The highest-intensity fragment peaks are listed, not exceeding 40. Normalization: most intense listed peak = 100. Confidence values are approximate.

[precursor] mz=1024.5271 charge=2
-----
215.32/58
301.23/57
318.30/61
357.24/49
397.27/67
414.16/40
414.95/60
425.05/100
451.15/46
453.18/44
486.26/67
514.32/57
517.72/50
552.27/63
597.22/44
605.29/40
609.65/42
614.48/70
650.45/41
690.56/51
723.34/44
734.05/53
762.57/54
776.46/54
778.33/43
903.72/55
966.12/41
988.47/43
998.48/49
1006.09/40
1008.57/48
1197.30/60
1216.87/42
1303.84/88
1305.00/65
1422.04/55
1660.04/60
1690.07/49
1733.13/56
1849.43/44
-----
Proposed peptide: AFVAGADISELAGLEGPFAGR (very likely, 90%)
Modified residues: none | Calculated monoisotopic mass: 2047.0375 Da | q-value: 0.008 | Source protein: 3-hydroxybutyryl-CoA dehydratase (DR_1151, Q9RV78) | Protein positions: 104-124 | Protein's organism: Deinococcus radiodurans | Measured neutral mass: 2047.040 Da
Matched peaks: 318.30 b3, 614.48 b7-18, 903.72 y9, 1216.87 y12, 1303.84 y13, 1305.00 y13 iso1, 1660.04 y17

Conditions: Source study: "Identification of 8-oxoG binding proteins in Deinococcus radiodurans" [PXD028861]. This one is from Deinococcus radiodurans R1 = ATCC 13939 = DSM 20539. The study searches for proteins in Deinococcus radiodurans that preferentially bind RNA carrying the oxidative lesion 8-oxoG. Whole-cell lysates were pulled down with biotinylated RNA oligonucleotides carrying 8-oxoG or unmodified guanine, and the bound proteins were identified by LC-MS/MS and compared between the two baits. Conditions of this sample: strain: R1 (ATCC 13939); material: whole-cell lysate; genotype: wild type; treatment: 8-oxoG-modified RNA bait; medium: TGY; time: harvested at OD600 0.8; extract: RNA affinity pull-down eluate. The protease used was trypsin. The method of fragmentation was HCD. Fragment tolerance: 0.5 m/z.